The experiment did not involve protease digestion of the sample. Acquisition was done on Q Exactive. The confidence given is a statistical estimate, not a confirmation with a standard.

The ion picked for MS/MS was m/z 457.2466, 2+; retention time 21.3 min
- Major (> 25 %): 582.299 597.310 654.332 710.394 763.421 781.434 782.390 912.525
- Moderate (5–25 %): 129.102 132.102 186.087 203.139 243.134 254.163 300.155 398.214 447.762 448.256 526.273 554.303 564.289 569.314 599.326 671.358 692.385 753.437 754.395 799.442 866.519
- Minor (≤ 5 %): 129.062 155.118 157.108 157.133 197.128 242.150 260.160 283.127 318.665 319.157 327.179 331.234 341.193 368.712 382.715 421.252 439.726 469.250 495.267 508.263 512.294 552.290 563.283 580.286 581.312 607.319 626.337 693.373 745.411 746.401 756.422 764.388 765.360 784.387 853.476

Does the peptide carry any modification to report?
None to report.

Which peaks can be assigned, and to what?
132.102 (y1 +L) | 203.139 (y2 +A) | 260.160 (y3 +G) | 254.163 (b2 +RP) | 341.193 (b3 +S) | 398.214 (b4 +G) | 526.273 (b5 +Q) | 654.332 (b6 +Q) | 782.390 (b8 +GA) | 242.150 (y3-H2O) | 508.263 (b5-H2O) | 318.665 (b6-H2O^2) | 319.157 (b6-NH3^2) | 765.360 (b8-NH3) | 626.337 (a6) | 754.395 (a8)

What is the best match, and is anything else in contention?
RPSGQQGAL, 0.99

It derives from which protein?
PILR alpha-associated neural protein (PIANP, Q8IYJ0), residues 211 to 219.

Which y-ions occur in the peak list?
y1, y2 and y3.

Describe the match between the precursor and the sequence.
Calculated m/z 457.2461 implies an error of +1.0 ppm.